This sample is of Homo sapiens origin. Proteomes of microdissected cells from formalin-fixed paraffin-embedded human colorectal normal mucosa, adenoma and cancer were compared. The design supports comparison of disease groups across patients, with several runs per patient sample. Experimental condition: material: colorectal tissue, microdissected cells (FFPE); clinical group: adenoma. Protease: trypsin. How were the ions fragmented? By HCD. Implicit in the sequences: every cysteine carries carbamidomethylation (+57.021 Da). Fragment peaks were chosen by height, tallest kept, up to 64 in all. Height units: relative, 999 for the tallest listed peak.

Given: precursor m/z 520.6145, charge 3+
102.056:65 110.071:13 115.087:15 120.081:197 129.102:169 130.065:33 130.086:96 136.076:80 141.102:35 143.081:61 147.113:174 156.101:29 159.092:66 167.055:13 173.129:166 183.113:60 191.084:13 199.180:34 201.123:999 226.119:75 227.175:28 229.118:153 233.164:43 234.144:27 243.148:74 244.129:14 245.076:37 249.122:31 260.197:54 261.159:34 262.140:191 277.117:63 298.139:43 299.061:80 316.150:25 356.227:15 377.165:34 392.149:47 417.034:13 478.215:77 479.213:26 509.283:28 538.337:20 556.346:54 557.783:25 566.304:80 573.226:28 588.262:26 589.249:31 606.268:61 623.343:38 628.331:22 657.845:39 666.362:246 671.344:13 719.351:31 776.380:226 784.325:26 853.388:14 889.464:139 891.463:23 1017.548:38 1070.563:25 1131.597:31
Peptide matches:
1. DLSLNKLGIQTDDK, probability 99%
Mods: none
Calculated monoisotopic mass: 1558.8203 Da
Error: +0.9 ppm
Bonds covered: 12 of 13
Source protein: Glutathione reductase, mitochondrial (GSR, P00390)
Protein positions: 341-354
Observed mass: 1558.822 Da
Residues whose order the peaks leave open: D1-L2
Annotated peaks: y1-H2O 129.102 | y1-NH3 130.086 | y1 147.113 | a2 201.123 | b2 229.118 | int. NK 243.148 | y2-H2O 244.129 | y2 262.140 | b3-H2O 298.139 | b3 316.150 | int. LNK 356.227 | y3 377.165 | y4 478.215 | y9 2+ 509.283 | y10 2+ 566.304 | y5-H2O 588.262 | y5-NH3 589.249 | y5 606.268 | y12-NH3 2+ 657.845 | y12 2+ 666.362 | y6 719.351 | y7 776.380 | y8 889.464 | y9 1017.548 | y10 1131.597